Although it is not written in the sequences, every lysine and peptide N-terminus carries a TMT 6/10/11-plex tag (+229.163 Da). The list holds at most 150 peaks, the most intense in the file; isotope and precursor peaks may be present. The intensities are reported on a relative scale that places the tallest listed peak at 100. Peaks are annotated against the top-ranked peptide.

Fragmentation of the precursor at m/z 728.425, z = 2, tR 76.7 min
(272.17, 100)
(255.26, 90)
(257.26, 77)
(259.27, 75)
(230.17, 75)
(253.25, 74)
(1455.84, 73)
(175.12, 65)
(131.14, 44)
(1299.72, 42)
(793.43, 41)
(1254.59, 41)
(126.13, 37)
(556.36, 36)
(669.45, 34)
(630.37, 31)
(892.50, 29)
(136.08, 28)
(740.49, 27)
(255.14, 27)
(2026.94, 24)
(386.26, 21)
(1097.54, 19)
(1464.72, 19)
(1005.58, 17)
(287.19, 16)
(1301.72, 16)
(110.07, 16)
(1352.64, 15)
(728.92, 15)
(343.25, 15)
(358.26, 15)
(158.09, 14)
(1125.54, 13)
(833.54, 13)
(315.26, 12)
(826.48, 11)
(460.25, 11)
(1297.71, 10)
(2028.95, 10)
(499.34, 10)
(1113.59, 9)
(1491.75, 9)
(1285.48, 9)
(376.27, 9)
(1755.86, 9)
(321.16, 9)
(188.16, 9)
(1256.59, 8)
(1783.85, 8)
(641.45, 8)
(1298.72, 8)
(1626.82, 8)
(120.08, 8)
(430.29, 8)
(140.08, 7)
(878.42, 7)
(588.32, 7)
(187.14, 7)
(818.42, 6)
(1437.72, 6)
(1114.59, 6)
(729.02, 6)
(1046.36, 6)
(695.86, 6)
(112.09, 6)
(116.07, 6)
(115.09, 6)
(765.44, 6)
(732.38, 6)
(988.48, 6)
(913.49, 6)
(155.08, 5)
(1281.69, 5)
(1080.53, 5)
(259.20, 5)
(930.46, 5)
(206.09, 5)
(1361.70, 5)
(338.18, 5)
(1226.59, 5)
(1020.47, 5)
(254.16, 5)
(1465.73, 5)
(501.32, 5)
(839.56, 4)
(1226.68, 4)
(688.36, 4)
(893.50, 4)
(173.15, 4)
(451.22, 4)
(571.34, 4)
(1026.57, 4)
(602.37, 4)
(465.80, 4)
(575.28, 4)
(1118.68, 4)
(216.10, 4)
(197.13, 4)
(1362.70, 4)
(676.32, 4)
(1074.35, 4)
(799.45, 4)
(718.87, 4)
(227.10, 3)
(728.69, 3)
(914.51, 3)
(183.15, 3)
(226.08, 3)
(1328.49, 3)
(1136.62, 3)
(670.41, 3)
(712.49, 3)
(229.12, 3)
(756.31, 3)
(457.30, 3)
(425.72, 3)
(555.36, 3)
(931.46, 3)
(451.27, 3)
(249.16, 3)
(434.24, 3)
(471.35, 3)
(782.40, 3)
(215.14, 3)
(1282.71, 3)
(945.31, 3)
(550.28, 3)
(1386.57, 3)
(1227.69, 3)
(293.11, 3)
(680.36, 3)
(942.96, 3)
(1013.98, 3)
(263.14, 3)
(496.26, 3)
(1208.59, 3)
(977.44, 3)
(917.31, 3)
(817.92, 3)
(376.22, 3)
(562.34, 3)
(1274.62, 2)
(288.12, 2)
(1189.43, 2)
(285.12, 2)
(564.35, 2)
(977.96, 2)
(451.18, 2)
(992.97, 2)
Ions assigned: 175.12 (y1 +R) | 338.18 (y2 +Y) | 451.27 (y3 +L) | 564.35 (y4 +L) | 826.48 (y6 +YV) | 1026.57 (y8 +AE) | 1113.59 (y9 +S) | 343.25 (b1 +L) | 430.29 (b2 +S) | 501.32 (b3 +A) | 630.37 (b4 +E) | 793.43 (b5 +Y) | 892.50 (b6 +V) | 1005.58 (b7 +L) | 158.09 (y1-NH3) | 321.16 (y2-NH3) | 434.24 (y3-NH3) | 315.26 (a1) | 602.37 (a4) | 765.44 (a5) | 1455.84 (parent) | 112.09 (imm R-NH3) | 136.08 (imm Y) | 230.17 (cleaved tag) | 126.13 (tag reporter) | 131.14 (tag reporter) | 893.50 (b6 iso1) | 1114.59 (y9 iso1)
Best candidate: LSAEYVLLYR
Conf.: 99%
Formula: C66[13C]4H111N14[15N]O18
Observed mass: 1454.835 Da

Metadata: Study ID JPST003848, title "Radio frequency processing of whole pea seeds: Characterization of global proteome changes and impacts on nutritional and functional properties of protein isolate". The biological material was derived from Lathyrus oleraceus subsp. oleraceus. Experimental condition: material: seed protein isolate. Proteolysis: trypsin. Mass spectrometer: Q Exactive.